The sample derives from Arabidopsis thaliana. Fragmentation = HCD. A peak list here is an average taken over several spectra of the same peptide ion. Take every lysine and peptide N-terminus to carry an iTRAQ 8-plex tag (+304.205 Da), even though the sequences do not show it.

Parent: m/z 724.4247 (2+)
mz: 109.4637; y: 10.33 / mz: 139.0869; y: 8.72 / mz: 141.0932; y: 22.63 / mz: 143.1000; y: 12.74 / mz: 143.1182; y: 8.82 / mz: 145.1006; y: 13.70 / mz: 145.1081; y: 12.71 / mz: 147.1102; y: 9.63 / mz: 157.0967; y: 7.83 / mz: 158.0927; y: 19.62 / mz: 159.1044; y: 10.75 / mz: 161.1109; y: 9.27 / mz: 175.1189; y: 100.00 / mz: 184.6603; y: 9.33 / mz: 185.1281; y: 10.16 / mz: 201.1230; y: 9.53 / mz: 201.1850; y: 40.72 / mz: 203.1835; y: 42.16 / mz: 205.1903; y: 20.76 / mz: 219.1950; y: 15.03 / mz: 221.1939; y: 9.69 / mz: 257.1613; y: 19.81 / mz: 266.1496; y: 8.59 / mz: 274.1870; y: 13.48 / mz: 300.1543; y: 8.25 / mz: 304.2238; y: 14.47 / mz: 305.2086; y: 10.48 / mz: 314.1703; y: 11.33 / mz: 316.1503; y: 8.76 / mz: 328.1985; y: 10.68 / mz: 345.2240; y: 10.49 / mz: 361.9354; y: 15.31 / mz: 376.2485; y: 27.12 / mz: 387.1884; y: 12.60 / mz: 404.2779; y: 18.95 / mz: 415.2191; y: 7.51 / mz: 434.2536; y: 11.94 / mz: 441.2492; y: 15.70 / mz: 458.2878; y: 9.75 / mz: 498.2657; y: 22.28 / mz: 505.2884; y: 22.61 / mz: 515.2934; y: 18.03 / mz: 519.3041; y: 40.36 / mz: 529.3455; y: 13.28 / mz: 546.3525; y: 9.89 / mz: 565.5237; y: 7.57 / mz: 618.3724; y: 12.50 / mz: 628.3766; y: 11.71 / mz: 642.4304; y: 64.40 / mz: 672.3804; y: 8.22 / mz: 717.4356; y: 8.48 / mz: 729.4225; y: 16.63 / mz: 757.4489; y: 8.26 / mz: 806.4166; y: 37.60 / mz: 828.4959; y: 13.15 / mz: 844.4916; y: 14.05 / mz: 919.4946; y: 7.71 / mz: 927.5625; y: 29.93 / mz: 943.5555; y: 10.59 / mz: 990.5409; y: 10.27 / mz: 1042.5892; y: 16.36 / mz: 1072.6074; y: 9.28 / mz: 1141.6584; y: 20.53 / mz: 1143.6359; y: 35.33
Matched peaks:
* 158.0927 = y1-NH3
* 175.1189 = y1
* 257.1613 = y2-NH3
* 274.1870 = y2
* 300.1543 = int(DIA)
* 305.2086 = tag ion
* 316.1503 = int(EVS)
* 328.1985 = y3-NH3
* 345.2240 = y3
* 376.2485 = b1
* 387.1884 = int(SDIA)
* 415.2191 = int(VSDI)
* 505.2884 = b2
* 529.3455 = y5
* 642.4304 = y6
* 757.4489 = y7
* 806.4166 = b5
* 844.4916 = y8
* 919.4946 = b6
* 943.5555 = y9
* 990.5409 = b7
* 1072.6074 = y10
Best hit: AEVSDIAIAVR
Estimated confidence: 99%
Calculated monoisotopic mass: 1446.8349 Da | Intensity explained: 40% | Bonds covered: 10 of 10